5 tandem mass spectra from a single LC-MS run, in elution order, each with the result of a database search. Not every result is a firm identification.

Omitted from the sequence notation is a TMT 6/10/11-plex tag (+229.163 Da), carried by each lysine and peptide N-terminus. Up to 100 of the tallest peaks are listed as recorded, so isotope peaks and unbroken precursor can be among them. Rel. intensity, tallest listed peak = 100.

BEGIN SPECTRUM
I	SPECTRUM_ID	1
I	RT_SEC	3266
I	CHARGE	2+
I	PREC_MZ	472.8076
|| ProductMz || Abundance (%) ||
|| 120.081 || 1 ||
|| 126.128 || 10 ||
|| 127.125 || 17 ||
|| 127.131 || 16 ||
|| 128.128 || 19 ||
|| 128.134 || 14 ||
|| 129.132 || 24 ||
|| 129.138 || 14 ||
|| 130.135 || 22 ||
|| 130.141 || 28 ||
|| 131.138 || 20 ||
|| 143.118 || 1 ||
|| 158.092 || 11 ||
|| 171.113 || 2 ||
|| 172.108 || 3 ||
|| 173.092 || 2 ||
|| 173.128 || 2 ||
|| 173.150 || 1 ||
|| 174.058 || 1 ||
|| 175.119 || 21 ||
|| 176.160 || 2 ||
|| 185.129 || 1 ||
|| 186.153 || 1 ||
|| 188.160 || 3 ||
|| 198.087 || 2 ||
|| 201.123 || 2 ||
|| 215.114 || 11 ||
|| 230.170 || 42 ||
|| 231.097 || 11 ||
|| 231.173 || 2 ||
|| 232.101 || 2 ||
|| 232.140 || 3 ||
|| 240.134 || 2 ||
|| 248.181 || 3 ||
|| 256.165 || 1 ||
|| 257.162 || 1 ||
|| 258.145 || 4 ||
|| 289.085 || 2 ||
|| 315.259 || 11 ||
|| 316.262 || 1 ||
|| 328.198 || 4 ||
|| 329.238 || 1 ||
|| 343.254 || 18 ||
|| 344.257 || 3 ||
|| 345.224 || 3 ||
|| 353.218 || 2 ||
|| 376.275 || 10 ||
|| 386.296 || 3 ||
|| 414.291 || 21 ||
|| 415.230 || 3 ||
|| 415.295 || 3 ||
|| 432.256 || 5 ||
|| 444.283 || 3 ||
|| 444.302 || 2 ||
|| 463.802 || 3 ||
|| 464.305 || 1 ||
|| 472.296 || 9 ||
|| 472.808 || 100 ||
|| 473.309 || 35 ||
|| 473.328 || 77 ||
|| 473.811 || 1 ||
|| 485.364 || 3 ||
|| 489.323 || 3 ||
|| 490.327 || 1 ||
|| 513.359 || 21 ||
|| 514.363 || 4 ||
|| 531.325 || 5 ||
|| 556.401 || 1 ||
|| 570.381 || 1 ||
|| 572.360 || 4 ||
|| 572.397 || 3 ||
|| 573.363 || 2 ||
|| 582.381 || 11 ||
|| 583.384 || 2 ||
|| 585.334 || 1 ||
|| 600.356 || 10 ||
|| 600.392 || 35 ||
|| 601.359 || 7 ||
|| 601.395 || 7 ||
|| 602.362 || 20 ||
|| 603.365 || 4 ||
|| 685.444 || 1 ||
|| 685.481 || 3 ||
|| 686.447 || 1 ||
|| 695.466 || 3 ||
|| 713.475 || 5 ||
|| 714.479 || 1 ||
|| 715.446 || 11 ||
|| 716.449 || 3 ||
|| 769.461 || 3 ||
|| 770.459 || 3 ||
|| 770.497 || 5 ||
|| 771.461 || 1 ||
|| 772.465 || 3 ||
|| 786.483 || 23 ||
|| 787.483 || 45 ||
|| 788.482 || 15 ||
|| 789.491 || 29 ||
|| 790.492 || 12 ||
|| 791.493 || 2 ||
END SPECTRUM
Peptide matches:
  LAVSLGR 95%
Matched intensity: 67%
Observed mass: 943.601 Da
Fragment assignments: tag reporter 126.13; tag reporter 127.13; tag reporter 127.13; tag reporter 128.13; tag reporter 128.13; tag reporter 129.13; tag reporter 129.14; tag reporter 130.14; tag reporter 130.14; tag reporter 131.14; internal-AV-CO 143.12; y1-NH3 158.09; internal-AV 171.11; internal-SL-CO 173.13; y1 175.12; internal-SL 201.12; y2-NH3 215.11; whole tag 230.17; whole tag isotope 231.17; y2 232.14; internal-AVS-H2O 240.13; y5-H2O++ 257.16; internal-AVS 258.15; a1 315.26; a1 isotope 316.26; y3-NH3 328.20; b1 343.25; b1 isotope 344.26; y3 345.22; a2 386.30; b2 414.29; y4-NH3 415.23; b2 isotope 415.30; y4 432.26; precursor-H2O++ 463.80; precursor-H2O++ isotope 464.31; precursor++ 472.81; precursor++ isotope 473.31; precursor++ 2nd isotope 473.81; a3 485.36; b3 513.36; b3 isotope 514.36; y5 531.33; a4 572.40; b4-H2O 582.38; b4-H2O isotope 583.38; y6-NH3 585.33; b4 600.39; b4 isotope 601.40; y6 602.36; y6 isotope 603.37; a5 685.48; b5-H2O 695.47; b5 713.48; b5 isotope 714.48; b6 770.50

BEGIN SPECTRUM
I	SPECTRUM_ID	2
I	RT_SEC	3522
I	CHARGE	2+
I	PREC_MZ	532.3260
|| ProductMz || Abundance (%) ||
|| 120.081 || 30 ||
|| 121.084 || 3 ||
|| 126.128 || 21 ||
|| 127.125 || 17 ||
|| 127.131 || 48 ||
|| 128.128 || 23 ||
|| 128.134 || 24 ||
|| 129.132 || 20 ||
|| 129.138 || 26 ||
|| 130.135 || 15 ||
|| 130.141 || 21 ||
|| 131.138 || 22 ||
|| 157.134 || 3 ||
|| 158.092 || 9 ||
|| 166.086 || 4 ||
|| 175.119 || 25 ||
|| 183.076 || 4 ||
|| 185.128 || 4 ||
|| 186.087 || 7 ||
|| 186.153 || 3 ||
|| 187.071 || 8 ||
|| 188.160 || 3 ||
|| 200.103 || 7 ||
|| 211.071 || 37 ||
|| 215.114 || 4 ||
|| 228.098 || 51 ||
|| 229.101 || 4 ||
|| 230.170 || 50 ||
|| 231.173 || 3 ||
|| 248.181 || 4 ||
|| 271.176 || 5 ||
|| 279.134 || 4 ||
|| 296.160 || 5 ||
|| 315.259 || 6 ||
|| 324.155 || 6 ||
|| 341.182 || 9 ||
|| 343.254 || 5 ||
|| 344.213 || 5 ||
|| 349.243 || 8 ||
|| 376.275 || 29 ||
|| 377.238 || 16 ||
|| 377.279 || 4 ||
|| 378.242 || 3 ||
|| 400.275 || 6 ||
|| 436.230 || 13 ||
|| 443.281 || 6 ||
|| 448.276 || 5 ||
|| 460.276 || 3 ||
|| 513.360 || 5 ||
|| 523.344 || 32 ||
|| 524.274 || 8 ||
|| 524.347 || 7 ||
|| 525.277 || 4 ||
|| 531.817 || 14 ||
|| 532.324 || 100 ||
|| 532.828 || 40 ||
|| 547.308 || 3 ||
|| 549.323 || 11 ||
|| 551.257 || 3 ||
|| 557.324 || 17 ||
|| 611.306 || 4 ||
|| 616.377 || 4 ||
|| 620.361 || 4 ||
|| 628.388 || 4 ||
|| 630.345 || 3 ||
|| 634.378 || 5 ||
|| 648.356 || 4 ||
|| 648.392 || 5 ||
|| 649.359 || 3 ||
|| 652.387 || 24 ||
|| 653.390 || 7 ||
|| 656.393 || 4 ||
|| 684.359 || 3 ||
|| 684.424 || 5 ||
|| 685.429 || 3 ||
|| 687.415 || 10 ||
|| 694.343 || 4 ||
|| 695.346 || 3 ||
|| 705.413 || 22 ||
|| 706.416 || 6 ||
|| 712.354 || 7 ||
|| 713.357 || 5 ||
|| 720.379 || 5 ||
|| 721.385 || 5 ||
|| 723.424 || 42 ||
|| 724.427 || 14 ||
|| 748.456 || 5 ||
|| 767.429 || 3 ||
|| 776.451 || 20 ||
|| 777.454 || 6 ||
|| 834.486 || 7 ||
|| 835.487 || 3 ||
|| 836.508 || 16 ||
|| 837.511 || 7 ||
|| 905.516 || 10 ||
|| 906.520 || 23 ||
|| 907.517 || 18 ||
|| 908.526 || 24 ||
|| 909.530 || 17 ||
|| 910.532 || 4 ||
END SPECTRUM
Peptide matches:
  FATVLQR 40%
  FATVQLR 10%
The order of two neighbouring residues is in doubt.
Observed mass: 1062.637 Da
Fragment assignments for the first candidate: Imm-F 120.08; Imm-F isotope 121.08; tag reporter 126.13; tag reporter 127.13; tag reporter 127.13; tag reporter 128.13; tag reporter 128.13; tag reporter 129.13; tag reporter 129.14; tag reporter 130.14; tag reporter 130.14; tag reporter 131.14; y1-NH3 158.09; y1 175.12; whole tag 230.17; whole tag isotope 231.17; y6++ 344.21; a1 349.24; b1 377.24; b1 isotope 378.24; b2 448.28; precursor++ 532.32; precursor++ isotope 532.83; b3 549.32; y5 616.38; b4 648.39; y6 687.42
Another precursor seems to contribute: IGINGFGR/2 at m/z 531.82, with b2 400.28; y4 436.23; b3 513.36; b5 684.42; y7 720.38

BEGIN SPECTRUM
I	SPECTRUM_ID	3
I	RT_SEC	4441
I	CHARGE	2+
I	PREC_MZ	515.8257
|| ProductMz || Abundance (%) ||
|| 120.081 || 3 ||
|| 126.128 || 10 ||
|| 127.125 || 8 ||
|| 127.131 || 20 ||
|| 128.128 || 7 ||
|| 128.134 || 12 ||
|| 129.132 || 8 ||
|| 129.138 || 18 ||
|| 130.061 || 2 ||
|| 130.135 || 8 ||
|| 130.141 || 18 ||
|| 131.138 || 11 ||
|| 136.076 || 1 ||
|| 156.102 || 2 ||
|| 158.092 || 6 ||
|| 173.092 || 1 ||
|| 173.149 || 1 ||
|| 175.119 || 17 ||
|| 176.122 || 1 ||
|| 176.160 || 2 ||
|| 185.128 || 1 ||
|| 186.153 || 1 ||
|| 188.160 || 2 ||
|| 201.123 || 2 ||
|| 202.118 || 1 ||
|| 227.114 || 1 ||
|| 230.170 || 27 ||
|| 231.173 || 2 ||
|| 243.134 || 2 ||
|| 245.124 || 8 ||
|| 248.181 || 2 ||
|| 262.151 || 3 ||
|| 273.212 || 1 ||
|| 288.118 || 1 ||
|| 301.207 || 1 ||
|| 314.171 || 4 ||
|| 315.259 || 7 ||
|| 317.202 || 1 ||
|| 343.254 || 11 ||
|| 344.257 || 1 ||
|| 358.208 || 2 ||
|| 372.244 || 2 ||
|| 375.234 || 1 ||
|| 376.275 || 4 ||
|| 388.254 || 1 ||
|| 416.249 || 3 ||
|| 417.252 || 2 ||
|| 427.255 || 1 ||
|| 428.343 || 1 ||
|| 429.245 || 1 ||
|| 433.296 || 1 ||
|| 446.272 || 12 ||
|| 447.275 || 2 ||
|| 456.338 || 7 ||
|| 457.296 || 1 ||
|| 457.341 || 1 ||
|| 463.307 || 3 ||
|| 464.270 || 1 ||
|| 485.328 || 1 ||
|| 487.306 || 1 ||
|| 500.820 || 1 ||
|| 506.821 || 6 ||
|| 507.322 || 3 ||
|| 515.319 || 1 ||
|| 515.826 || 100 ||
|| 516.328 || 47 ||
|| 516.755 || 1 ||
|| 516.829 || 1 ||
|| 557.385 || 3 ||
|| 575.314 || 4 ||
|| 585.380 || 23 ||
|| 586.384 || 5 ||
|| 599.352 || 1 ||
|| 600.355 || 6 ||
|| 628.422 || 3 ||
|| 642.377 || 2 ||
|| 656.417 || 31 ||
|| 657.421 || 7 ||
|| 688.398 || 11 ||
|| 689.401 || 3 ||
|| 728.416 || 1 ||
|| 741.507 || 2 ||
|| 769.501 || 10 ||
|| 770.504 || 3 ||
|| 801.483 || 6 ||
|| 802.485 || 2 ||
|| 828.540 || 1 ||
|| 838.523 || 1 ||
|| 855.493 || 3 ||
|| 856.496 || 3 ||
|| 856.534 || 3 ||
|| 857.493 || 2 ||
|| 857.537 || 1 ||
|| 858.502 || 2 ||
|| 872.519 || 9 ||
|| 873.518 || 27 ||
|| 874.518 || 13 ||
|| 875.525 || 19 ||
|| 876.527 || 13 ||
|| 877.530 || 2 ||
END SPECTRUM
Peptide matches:
  LIEAISR 65%
  LLEALSR 25%
Mass alone cannot separate the I and L versions.
Observed mass: 1029.637 Da
Fragment assignments for the first candidate: tag reporter 126.13; tag reporter 127.13; tag reporter 127.13; tag reporter 128.13; tag reporter 128.13; tag reporter 129.13; tag reporter 129.14; tag reporter 130.14; tag reporter 130.14; tag reporter 131.14; y1-NH3 158.09; y1 175.12; y1 isotope 176.12; internal-AI 185.13; internal-IS 201.12; whole tag 230.17; whole tag isotope 231.17; internal-IE 243.13; y2-NH3 245.12; y2 262.15; internal-IEA 314.17; a1 315.26; b1 343.25; b1 isotope 344.26; y3-NH3 358.21; y3 375.23; internal-IEAI 427.26; a2 428.34; y4-NH3 429.25; y4 446.27; y4 isotope 447.28; b2 456.34; b2 isotope 457.34; precursor-H2O++ 506.82; precursor-H2O++ isotope 507.32; precursor++ 515.83; precursor++ isotope 516.33; precursor++ 2nd isotope 516.83; a3 557.39; y5 575.31; b3 585.38; b3 isotope 586.38; a4 628.42; b4 656.42; b4 isotope 657.42; y6 688.40; y6 isotope 689.40; a5 741.51; b5 769.50; b5 isotope 770.50; a6 828.54; b6-H2O 838.52; b6 856.53; b6 isotope 857.54

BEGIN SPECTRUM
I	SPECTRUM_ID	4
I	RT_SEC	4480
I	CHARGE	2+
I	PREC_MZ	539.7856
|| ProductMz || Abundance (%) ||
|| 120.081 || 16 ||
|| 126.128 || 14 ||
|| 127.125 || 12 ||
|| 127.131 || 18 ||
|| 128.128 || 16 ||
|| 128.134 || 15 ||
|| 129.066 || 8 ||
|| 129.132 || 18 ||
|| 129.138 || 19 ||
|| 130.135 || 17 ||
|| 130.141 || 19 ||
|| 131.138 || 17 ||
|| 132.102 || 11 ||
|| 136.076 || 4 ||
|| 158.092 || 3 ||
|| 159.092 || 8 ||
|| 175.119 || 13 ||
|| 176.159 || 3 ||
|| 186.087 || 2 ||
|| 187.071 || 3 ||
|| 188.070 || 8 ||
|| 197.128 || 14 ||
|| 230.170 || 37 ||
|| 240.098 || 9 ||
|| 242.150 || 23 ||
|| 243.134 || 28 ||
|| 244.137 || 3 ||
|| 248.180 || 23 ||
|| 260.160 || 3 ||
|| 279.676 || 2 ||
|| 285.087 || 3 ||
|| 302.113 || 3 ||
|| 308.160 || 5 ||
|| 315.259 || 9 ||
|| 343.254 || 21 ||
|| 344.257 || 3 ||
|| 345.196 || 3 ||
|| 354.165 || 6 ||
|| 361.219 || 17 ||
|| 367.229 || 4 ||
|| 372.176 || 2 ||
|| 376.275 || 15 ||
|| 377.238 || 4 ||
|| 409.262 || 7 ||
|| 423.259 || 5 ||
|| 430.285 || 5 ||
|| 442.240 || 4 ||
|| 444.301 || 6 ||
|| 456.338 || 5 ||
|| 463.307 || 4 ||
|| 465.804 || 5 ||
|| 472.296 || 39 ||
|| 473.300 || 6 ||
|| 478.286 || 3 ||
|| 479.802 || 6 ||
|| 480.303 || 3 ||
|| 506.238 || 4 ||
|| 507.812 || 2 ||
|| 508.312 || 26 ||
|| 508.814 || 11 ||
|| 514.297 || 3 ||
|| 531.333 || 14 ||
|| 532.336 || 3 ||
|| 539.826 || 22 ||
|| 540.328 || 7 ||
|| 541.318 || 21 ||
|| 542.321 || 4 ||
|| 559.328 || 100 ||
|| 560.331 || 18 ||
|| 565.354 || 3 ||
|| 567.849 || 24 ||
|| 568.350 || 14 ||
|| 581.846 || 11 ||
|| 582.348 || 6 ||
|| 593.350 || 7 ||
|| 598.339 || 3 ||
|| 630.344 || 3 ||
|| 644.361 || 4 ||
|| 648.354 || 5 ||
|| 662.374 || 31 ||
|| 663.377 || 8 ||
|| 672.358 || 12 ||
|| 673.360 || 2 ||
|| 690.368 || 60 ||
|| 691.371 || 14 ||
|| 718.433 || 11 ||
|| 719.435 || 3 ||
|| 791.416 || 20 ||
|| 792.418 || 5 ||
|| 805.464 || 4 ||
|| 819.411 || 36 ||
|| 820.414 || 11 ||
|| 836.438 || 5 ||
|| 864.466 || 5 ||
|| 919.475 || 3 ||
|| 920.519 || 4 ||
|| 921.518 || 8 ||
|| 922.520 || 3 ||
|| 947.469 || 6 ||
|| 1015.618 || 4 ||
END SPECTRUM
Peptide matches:
  LESMEQL 80%
Observed mass: 1077.557 Da
Fragment assignments: tag reporter 126.13; tag reporter 127.13; tag reporter 127.13; tag reporter 128.13; tag reporter 128.13; tag reporter 129.13; tag reporter 129.14; tag reporter 130.14; tag reporter 130.14; tag reporter 131.14; y1 132.10; whole tag 230.17; y2-H2O 242.15; y2-NH3 243.13; y2-NH3 isotope 244.14; y2 260.16; a1 315.26; b1 343.25; b1 isotope 344.26; y3-NH3 372.18; a2 444.30; b2 472.30; b2 isotope 473.30; a3 531.33; a3 isotope 532.34; b3 559.33; b3 isotope 560.33; a4 662.37; a4 isotope 663.38; b4-H2O 672.36; b4-H2O isotope 673.36; b4 690.37; b4 isotope 691.37; a5 791.42; a5 isotope 792.42; b5 819.41; b5 isotope 820.41; a6 919.48; b6 947.47

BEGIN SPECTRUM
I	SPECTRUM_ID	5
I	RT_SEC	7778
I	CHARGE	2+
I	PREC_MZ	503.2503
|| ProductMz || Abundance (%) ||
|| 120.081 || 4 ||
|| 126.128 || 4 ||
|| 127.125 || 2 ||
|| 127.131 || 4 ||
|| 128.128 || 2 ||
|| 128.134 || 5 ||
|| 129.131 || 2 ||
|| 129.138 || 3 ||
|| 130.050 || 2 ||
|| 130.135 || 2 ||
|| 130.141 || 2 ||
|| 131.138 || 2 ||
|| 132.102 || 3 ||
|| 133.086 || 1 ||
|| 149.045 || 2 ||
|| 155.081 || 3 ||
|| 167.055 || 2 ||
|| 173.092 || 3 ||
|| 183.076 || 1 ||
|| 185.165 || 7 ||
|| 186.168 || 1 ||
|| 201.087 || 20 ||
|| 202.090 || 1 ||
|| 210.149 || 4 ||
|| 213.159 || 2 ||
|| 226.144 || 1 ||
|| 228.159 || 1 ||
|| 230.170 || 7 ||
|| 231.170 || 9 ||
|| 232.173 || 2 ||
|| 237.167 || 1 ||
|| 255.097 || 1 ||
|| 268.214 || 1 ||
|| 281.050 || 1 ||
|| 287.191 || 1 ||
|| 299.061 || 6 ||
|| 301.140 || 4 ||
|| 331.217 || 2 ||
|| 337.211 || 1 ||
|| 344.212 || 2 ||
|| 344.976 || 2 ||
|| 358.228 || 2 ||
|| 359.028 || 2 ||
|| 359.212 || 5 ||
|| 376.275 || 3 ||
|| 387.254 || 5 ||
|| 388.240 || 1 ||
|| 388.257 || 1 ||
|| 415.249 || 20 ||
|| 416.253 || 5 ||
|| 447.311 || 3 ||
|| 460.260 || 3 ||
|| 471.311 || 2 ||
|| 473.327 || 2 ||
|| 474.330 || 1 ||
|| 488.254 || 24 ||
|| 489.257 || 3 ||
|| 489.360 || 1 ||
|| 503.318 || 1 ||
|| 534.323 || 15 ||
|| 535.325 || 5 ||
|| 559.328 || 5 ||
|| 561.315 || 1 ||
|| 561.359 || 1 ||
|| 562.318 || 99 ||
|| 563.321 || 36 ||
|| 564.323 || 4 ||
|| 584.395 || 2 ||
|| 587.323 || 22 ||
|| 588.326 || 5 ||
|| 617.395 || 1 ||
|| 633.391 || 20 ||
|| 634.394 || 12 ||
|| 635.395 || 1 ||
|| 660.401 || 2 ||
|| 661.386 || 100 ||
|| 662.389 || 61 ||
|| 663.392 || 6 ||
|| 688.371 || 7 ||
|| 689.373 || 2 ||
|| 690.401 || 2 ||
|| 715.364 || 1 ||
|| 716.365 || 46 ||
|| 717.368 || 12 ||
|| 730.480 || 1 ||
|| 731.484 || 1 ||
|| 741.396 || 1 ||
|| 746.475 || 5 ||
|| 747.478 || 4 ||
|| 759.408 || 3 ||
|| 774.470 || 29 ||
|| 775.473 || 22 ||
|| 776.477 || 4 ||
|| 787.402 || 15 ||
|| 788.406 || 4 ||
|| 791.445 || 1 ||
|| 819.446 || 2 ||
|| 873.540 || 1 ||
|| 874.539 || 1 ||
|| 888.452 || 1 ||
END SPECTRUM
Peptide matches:
  EEVEAEA 40%
Observed mass: 1004.486 Da
Fragment assignments: tag reporter 126.13; tag reporter 127.13; tag reporter 127.13; tag reporter 128.13; tag reporter 128.13; tag reporter 129.13; tag reporter 129.14; tag reporter 130.14; tag reporter 130.14; tag reporter 131.14; y2-H2O 201.09; y2-H2O isotope 202.09; whole tag 230.17; a1 331.22; b1 359.21; a2 460.26; b2 488.25; b2 isotope 489.26; a3 559.33; b3 587.32; b3 isotope 588.33; a4 688.37; a4 isotope 689.37; b4 716.37; b4 isotope 717.37; a5 759.41; b5 787.40; b5 isotope 788.41

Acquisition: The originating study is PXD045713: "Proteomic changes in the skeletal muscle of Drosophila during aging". Origin (species): Drosophila melanogaster. The sample: run type: fraction series; strain: w1118; material: thorax (skeletal muscle), male; mixed conditions: age 1 week and 8 weeks; fraction: 8. Proteolysis was carried out with trypsin. Instrument: Orbitrap Fusion, HCD.